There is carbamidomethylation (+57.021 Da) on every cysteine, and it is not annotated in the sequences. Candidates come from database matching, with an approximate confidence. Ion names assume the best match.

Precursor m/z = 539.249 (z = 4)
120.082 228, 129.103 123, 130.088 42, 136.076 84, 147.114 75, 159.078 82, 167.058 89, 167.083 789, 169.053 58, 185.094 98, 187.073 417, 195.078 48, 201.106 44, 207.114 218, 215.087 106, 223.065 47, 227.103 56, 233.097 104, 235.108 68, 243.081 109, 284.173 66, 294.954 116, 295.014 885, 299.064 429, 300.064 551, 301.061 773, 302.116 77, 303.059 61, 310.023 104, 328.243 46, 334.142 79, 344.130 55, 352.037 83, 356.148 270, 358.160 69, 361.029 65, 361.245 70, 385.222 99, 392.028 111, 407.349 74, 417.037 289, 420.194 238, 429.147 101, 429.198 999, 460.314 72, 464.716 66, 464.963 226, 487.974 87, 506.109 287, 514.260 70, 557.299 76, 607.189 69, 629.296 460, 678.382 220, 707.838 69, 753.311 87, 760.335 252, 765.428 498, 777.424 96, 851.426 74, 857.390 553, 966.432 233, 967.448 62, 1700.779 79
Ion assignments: [(120.082, "imm F"), (129.103, "y1-18"), (130.088, "y1-17"), (147.114, "y1"), (233.097, "a2"), (243.081, "b2-18"), (284.173, "y2"), (334.142, "internal-GEF"), (344.130, "internal-PMD"), (358.160, "internal-DLE"), (385.222, "y3"), (420.194, "y7-18^2"), (429.147, "b4-18"), (429.198, "y7^2"), (464.716, "y8^2"), (514.260, "y4"), (629.296, "y5"), (760.335, "y6"), (857.390, "y7")]
Proposed peptide: EMGEFFKDLEAPMDETHK
Confidence: fairly confident, 90%
Modified residues: none
Molecular formula: C94H140N22O32S2
Theoretical neutral mass: 2152.9445 Da
Intensity explained: 31%
Protein: Sterile alpha motif domain-containing protein 15 (SAMD15, Q9P1V8)
Taxon: Homo sapiens
Neutral mass: 2152.967 Da
Order not fixed by the main ion series: E1-E10

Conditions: Sample source (organism): Homo sapiens. Proteolytic enzyme: trypsin. Fragmentation = HCD.